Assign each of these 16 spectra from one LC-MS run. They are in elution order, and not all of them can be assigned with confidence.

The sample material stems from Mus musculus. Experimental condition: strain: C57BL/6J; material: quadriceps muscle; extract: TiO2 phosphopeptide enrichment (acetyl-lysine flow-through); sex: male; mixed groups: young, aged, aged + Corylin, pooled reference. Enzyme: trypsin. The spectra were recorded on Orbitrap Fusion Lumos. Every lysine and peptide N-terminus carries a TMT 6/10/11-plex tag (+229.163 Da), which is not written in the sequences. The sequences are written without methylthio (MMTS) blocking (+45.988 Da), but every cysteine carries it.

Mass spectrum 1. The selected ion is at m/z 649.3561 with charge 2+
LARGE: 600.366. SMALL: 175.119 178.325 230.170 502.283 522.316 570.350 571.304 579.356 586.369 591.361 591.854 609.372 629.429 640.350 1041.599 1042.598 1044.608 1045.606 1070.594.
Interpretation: GSQS[Phospho]PKR
Probability: 90%
Labelled peaks:
- y1, 175.12
- y3, 629.43
- b3, 502.28
- b4-H3PO4, 571.30
- p-H3PO4²⁺, 600.37
- p-H2O²⁺, 640.35
- cleaved tag, 230.17

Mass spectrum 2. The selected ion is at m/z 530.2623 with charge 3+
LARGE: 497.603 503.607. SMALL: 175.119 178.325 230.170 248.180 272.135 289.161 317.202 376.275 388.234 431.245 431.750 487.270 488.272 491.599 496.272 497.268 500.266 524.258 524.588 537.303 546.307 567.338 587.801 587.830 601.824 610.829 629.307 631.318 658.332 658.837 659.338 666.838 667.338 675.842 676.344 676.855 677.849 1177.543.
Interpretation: SNS[Phospho]ESKENR
Probability: 99%
Labelled peaks:
- y1, 175.12
- y2, 289.16
- y4²⁺, 388.23
- y5²⁺, 431.75
- y6²⁺, 496.27
- b1, 317.20
- b2, 431.25
- y2-NH3, 272.14
- y6-H2O²⁺, 487.27
- y8-H3PO4²⁺, 587.80
- b3-H3PO4, 500.27
- b4-H3PO4, 629.31
- b6-H3PO4²⁺, 537.30
- b7-H3PO4²⁺, 601.82
- p-H3PO4³⁺, 497.60
- p-H2O³⁺, 524.26
- p-NH3³⁺, 524.59
- cleaved tag, 230.17

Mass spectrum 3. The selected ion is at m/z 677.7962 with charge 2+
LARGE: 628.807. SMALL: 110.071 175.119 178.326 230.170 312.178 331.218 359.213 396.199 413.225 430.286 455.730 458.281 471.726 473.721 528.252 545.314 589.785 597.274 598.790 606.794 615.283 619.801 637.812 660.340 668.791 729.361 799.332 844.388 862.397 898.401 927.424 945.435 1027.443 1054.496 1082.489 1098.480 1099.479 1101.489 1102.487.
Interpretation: EVSDS[Phospho]DTHR
Probability: 98%
Labelled peaks:
- y1, 175.12
- y2, 312.18
- y3, 413.23
- y4, 528.25
- b1, 359.21
- b2, 458.28
- b3, 545.31
- b4, 660.34
- y3-NH3, 396.20
- y5-H3PO4, 597.27
- y7-H3PO4, 799.33
- y8-H3PO4, 898.40
- b5-H3PO4, 729.36
- b6-H3PO4, 844.39
- b7-H3PO4, 945.44
- b8-H3PO4, 1082.49
- a1, 331.22
- a2, 430.29
- p-H3PO4²⁺, 628.81
- p-H2O²⁺, 668.79
- immonium H, 110.07
- cleaved tag, 230.17

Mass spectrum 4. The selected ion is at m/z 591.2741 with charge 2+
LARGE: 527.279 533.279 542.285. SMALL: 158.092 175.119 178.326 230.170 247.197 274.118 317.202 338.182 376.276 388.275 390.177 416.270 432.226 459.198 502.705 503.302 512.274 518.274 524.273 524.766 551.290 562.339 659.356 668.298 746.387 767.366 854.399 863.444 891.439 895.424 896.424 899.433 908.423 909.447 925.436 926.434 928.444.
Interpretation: SVSS[Phospho]SSYR
Probability: 35%
Next best: SVSSS[Phospho]SYR (35%); SVSSSS[Phospho]YR (25%)
The site of the modification is ambiguous.
Labelled peaks, taking the likeliest candidate:
- y1, 175.12
- y2, 338.18
- b1, 317.20
- b2, 416.27
- b3, 503.30
- y1-NH3, 158.09
- y6-H3PO4, 668.30
- y7-H3PO4, 767.37
- b5-H3PO4, 659.36
- b6-H3PO4, 746.39
- b7-H3PO4, 909.45
- a2, 388.28
- p-H3PO4²⁺, 542.29
- cleaved tag, 230.17

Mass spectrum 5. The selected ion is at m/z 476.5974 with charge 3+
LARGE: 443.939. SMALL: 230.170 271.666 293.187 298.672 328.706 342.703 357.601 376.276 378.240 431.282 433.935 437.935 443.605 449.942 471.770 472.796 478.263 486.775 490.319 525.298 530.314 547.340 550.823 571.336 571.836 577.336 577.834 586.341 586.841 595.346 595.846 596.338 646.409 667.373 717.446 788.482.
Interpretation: S[Phospho]SRAAVGNK
Probability: 60%
Next best: SS[Phospho]RAAVGNK (40%)
The site of the modification is ambiguous.
Labelled peaks, taking the likeliest candidate:
- y1, 376.28
- y2, 490.32
- y3, 547.34
- y4, 646.41
- y5, 717.45
- y6, 788.48
- y7²⁺, 472.80
- y3-NH3, 530.31
- b3-H3PO4²⁺, 271.67
- b5-H3PO4²⁺, 342.70
- p-H3PO4³⁺, 443.94
- cleaved tag, 230.17

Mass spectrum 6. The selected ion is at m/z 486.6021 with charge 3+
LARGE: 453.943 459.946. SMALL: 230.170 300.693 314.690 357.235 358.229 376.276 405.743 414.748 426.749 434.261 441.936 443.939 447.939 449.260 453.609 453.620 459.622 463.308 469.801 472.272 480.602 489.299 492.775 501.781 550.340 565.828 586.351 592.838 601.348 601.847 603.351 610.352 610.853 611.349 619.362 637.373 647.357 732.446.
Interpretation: QNRLS[Phospho]SSK
Probability: 95%
Labelled peaks:
- y1, 376.28
- y2, 463.31
- y3, 550.34
- b1, 358.23
- b2, 472.27
- b3²⁺, 314.69
- y4-H3PO4, 619.36
- y5-H3PO4, 732.45
- b3-NH3, 611.35
- b5-H3PO4²⁺, 405.74
- b6-H3PO4²⁺, 449.26
- b7-H3PO4²⁺, 492.78
- p-H3PO4³⁺, 453.94
- p-H2O³⁺, 480.60
- cleaved tag, 230.17

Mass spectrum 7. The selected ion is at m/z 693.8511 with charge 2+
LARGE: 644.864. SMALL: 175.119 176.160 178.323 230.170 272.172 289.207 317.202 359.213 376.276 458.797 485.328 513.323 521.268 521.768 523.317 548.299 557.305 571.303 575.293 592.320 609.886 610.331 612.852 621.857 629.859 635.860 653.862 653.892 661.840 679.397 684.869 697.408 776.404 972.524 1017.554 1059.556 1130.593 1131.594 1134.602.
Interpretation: SPVPSPPGS[Phospho]PR
Probability: 90%
Next best: SPVPS[Phospho]PPGSPR (10%)
The site of the modification is ambiguous.
Labelled peaks, taking the likeliest candidate:
- y1, 175.12
- y2, 272.17
- b1, 317.20
- b3, 513.32
- b5, 697.41
- y6-H3PO4, 592.32
- y8-H3PO4, 776.40
- y10-H3PO4, 972.52
- b5-H2O, 679.40
- b9-H3PO4, 1017.55
- a1, 289.21
- a3, 485.33
- p-H3PO4²⁺, 644.86
- cleaved tag, 230.17

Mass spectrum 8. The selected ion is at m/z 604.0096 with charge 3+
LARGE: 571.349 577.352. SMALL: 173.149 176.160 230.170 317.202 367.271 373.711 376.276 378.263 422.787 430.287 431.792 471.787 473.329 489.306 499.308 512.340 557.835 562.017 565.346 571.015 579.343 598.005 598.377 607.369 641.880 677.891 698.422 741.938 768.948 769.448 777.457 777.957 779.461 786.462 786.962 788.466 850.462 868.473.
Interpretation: SIS[Phospho]VHDEKK
Probability: 99%
Labelled peaks:
- y1, 376.28
- y2²⁺, 367.27
- y3²⁺, 431.79
- y4²⁺, 489.31
- y5²⁺, 557.84
- y6²⁺, 607.37
- b1, 317.20
- b2, 430.29
- y3-H2O²⁺, 422.79
- y7-H3PO4²⁺, 641.88
- y8-H3PO4²⁺, 698.42
- b3-H3PO4, 499.31
- b4-H3PO4, 598.38
- b6-H3PO4, 850.46
- p-H3PO4³⁺, 571.35
- p-H2O³⁺, 598.01
- cleaved tag, 230.17

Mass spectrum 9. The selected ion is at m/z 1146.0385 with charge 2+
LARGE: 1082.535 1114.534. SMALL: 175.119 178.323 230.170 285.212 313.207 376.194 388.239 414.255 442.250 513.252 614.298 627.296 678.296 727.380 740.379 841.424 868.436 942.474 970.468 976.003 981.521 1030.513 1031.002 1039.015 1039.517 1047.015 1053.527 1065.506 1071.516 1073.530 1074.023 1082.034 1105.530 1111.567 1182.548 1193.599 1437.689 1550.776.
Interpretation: M[Oxidation]EGDLNEM[Oxidation]EIQLNHSNR
Probability: 90%
Labelled peaks:
- y1, 175.12
- y3, 376.19
- y4, 513.25
- y5, 627.30
- y6, 740.38
- y7, 868.44
- y8, 981.52
- b4, 678.30
- y10-CH4SO, 1193.60
- b2-CH4SO, 442.25
- b4-CH4SO, 614.30
- b5-CH4SO, 727.38
- b6-CH4SO, 841.42
- b7-CH4SO, 970.47
- cleaved tag, 230.17

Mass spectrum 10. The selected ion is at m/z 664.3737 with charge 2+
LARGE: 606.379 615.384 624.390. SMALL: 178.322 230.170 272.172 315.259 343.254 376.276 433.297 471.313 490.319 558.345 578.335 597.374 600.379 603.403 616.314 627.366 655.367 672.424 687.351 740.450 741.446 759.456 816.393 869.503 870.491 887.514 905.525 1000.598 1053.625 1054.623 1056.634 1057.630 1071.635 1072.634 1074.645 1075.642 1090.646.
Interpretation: IQSS[Phospho]LGGK
Probability: 98%
Labelled peaks:
- y1, 376.28
- y2, 433.30
- y3, 490.32
- y4, 603.40
- b1, 343.25
- b2, 471.31
- b3, 558.35
- y5-H3PO4, 672.42
- y6-H3PO4, 759.46
- y7-H3PO4, 887.51
- b4-H3PO4, 627.37
- b5-H3PO4, 740.45
- a1, 315.26
- p-H3PO4²⁺, 615.38
- p-H2O²⁺, 655.37
- cleaved tag, 230.17

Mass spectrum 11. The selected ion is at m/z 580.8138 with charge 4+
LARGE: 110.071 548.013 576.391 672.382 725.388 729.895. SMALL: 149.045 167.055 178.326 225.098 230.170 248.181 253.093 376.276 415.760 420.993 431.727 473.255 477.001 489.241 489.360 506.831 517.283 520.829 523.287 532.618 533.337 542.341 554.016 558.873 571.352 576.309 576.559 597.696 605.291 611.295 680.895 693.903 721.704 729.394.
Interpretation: NEKPLTSDDHCSLK
Probability: 99%
Labelled peaks:
- y1, 376.28
- y2, 489.36
- y3, 576.39
- y4, 725.39
- y5²⁺, 431.73
- y6²⁺, 489.24
- b2, 473.26
- b3²⁺, 415.76
- b5²⁺, 520.83
- b6²⁺, 571.35
- b8²⁺, 672.38
- b9²⁺, 729.90
- b10³⁺, 532.62
- b12³⁺, 611.30
- p-H2O⁴⁺, 576.31
- p-NH3⁴⁺, 576.56
- int DH-CO, 225.10
- int DH, 253.09
- immonium H, 110.07
- cleaved tag, 230.17

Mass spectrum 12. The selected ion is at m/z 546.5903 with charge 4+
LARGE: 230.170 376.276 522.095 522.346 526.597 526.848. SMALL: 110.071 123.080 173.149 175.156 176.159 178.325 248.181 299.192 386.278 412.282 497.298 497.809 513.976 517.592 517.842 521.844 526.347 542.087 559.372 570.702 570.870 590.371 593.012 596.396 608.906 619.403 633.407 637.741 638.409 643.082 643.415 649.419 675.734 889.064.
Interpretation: S[Phospho]KGGVVGIKVDK
Probability: 90%
Labelled peaks:
- y1, 376.28
- y3, 590.37
- y6²⁺, 559.37
- y7²⁺, 608.91
- y11³⁺, 596.40
- y5-NH3²⁺, 522.35
- p-H3PO4⁴⁺, 522.10
- p-H2O⁴⁺, 542.09
- cleaved tag, 230.17

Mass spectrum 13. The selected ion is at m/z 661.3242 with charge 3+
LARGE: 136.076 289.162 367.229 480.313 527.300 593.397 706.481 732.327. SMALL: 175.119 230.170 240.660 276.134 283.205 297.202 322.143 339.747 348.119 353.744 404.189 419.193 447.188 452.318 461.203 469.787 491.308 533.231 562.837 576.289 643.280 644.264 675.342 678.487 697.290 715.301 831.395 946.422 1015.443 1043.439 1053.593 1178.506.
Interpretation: HILIYS[Phospho]DVAQEDGGR
Probability: 99%
Labelled peaks:
- y1, 175.12
- y3, 289.16
- y4, 404.19
- y5, 533.23
- y7, 732.33
- y8, 831.40
- y9, 946.42
- b1, 367.23
- b2, 480.31
- b2²⁺, 240.66
- b3, 593.40
- b3²⁺, 297.20
- b4, 706.48
- b4²⁺, 353.74
- b7²⁺, 576.29
- y6-H2O, 643.28
- y6-NH3, 644.26
- y6-H2O²⁺, 322.14
- y7-NH3, 715.30
- y10-H3PO4, 1015.44
- y11-H3PO4, 1178.51
- b6-H3PO4²⁺, 469.79
- b7-H3PO4, 1053.59
- b7-H3PO4²⁺, 527.30
- a2, 452.32
- a4, 678.49
- immonium Y, 136.08
- cleaved tag, 230.17

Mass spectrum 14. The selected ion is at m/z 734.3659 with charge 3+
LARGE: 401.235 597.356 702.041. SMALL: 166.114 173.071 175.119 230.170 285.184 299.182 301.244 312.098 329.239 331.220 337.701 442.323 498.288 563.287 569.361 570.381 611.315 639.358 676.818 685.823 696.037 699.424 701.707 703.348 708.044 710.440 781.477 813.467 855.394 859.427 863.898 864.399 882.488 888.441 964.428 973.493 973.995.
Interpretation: VLQENS[Phospho]PTFSDLTERR
Probability: 99%
Labelled peaks:
- y1, 175.12
- y2, 331.22
- y2²⁺, 166.11
- y5²⁺, 337.70
- y10²⁺, 611.32
- b1, 329.24
- b2, 442.32
- b3, 570.38
- b4, 699.42
- b5, 813.47
- y7-NH3, 859.43
- b6-H3PO4, 882.49
- a1, 301.24
- p-H3PO4³⁺, 701.71
- cleaved tag, 230.17

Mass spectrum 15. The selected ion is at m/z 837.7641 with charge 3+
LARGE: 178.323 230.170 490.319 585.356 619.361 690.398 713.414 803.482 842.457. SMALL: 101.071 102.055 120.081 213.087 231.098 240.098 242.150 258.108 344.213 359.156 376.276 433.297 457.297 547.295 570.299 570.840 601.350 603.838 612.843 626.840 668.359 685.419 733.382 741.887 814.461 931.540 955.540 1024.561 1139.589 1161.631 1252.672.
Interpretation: NLQQEIS[Phospho]DLTEQIAEGGK
Probability: 99%
Labelled peaks:
- y1, 376.28
- y2, 433.30
- y3, 490.32
- y4, 619.36
- y5, 690.40
- y6, 803.48
- y7, 931.54
- y9, 1161.63
- b1, 344.21
- b2, 457.30
- b3, 585.36
- b4, 713.41
- b5, 842.46
- b6, 955.54
- y4-H2O, 601.35
- b7-H3PO4, 1024.56
- b8-H3PO4, 1139.59
- b9-H3PO4, 1252.67
- a4, 685.42
- a5, 814.46
- int TE-H2O, 213.09
- int TE, 231.10
- int QE-H2O, 240.10
- int LQ, 242.15
- int QE, 258.11
- int TEQ, 359.16
- immonium Q, 101.07
- immonium E, 102.06
- cleaved tag, 230.17

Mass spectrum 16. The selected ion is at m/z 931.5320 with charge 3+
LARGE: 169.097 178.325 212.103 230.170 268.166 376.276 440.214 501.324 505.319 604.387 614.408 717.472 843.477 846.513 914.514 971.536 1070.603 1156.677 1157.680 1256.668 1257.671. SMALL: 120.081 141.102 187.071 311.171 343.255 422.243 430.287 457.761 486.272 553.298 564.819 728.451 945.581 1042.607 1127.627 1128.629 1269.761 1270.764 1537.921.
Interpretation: ISAINDAGVGEPAVIPNVEIVEK
Probability: 99%
Labelled peaks:
- y1, 376.28
- y2, 505.32
- y3, 604.39
- y4, 717.47
- y5, 846.51
- y6, 945.58
- y8, 1156.68
- y9, 1269.76
- b1, 343.26
- b2, 430.29
- b3, 501.32
- b4, 614.41
- b5, 728.45
- b6, 843.48
- b7, 914.51
- b8, 971.54
- b9, 1070.60
- b10, 1127.63
- b11, 1256.67
- y7-NH3, 1042.61
- int PA-CO, 141.10
- int PA, 169.10
- int DA, 187.07
- int PN, 212.10
- int PAV, 268.17
- int PNV, 311.17
- int PNVE, 440.21
- int PNVEI, 553.30
- cleaved tag, 230.17
- b10 M+1, 1128.63
- y8 M+1, 1157.68
- b11 M+1, 1257.67
- y9 M+1, 1270.76